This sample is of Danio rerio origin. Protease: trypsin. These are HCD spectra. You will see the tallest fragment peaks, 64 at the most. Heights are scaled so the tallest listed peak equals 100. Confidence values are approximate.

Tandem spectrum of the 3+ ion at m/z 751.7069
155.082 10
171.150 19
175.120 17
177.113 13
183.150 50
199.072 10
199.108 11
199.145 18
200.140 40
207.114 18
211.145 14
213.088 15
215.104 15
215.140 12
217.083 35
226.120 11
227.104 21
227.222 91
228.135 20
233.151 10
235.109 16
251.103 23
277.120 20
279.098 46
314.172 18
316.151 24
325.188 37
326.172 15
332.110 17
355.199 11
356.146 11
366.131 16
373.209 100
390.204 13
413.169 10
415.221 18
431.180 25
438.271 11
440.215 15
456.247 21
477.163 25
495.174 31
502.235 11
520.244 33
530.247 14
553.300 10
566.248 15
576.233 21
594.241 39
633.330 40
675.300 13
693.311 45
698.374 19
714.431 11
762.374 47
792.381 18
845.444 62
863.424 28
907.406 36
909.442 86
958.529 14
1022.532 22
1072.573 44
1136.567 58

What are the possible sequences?
YDSEVVVDPINIFEIM[+15.9949]PEK [confident, 99%]

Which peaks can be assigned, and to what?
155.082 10 ?
171.150 19 internal VV-CO
175.120 17 ?
177.113 13 ?
183.150 50 internal PI-CO
199.072 10 internal SE-H2O
199.108 11 internal PE-CO
199.145 18 internal VV
200.140 40 internal IN-CO
207.114 18 ?
211.145 14 internal PI
213.088 15 internal DP
215.104 15 internal VD
215.140 12 ?
217.083 35 internal SE
226.120 11 ?
227.104 21 internal PE
227.222 91 ?
228.135 20 internal IN
233.151 10 ?
235.109 16 ?
251.103 23 a2
277.120 20 internal FE
279.098 46 b2
314.172 18 internal VVD
316.151 24 internal SEV
325.188 37 internal PIN
326.172 15 internal DPI
332.110 17 internal DSE
355.199 11 y3-H2O
356.146 11 ?
366.131 16 b3
373.209 100 y3
390.204 13 internal IFE
413.169 10 ?
415.221 18 internal SEVV
431.180 25 internal DSEV
438.271 11 internal PINI
440.215 15 internal DPIN
456.247 21 y4-CH4SO
477.163 25 b4-H2O
495.174 31 b4
502.235 11 y4-H2O
520.244 33 y4
530.247 14 ?
553.300 10 ?
566.248 15 a5
576.233 21 b5-H2O
594.241 39 b5
633.330 40 y5
675.300 13 b6-H2O
693.311 45 b6
698.374 19 y6-CH4SO
714.431 11 ?
762.374 47 y6
792.381 18 b7
845.444 62 y7-CH4SO
863.424 28 ?
907.406 36 b8
909.442 86 y7
958.529 14 y8-CH4SO
1022.532 22 y8
1072.573 44 y9-CH4SO
1136.567 58 y9

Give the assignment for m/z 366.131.
The identity of the m/z 366.131 peak is b3: the first 3 residues (YDS), charge 1+.

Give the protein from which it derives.
Tudor domain-containing 6 (tdrd6, F1R237), residues 1833 to 1851 (not unique: other genes encoding it, 1).